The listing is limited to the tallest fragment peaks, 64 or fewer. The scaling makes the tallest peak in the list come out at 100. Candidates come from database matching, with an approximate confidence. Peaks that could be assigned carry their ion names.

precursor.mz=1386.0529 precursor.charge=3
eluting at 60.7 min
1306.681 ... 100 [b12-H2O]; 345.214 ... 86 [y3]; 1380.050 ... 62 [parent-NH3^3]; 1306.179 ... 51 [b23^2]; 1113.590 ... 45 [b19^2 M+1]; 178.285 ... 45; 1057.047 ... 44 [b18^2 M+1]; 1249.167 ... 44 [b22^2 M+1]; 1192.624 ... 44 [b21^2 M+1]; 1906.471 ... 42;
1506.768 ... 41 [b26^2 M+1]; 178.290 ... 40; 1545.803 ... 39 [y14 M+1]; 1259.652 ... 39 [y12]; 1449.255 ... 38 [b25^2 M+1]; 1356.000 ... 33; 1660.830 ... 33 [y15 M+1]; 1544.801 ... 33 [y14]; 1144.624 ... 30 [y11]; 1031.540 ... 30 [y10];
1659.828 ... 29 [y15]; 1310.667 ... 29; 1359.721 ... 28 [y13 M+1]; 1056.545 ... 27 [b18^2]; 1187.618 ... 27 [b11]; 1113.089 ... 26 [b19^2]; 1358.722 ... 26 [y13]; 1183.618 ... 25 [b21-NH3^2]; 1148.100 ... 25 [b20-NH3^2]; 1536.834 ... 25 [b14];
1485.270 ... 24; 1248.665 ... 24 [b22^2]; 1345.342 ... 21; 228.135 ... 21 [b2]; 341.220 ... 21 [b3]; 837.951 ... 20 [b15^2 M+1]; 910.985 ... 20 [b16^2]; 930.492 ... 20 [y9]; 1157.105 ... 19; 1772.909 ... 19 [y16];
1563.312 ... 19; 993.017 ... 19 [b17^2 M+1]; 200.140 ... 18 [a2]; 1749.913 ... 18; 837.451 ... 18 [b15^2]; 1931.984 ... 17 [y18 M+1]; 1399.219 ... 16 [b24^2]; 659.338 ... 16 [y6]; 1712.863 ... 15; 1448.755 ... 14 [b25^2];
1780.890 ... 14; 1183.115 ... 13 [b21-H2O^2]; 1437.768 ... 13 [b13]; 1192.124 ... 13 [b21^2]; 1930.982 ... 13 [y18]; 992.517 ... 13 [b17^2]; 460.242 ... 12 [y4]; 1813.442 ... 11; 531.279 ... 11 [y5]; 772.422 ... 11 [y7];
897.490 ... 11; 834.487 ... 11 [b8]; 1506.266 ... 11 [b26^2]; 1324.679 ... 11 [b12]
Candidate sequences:
1. NIILAAHTTHDHIVHFYQLSALDWVDITSALQADPTK at M+1 (probable, 85%)
2. NIILAAHTTHDHIVHFYQ[+0.9840]LSALDWVDITSALQADPTK (unlikely, 5%)
A deamidated peptide is hard to tell from a heavier isotope of the unmodified one.
Molecular formula: C189H288N50O56
Calculated mass: 4154.1225 Da
Share of listed intensity explained: 80%
Bond coverage: 25 of 36
Residues whose order the peaks leave open: N1-I2, L4-T8, T9-D11, S20-A21, S29-A30, P35-K37

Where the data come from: Species sampled: Escherichia coli. Experimental condition: fraction: peptide SEC fraction 5. The digesting enzyme was trypsin. Instrument and fragmentation method: Orbitrap Fusion Lumos, HCD.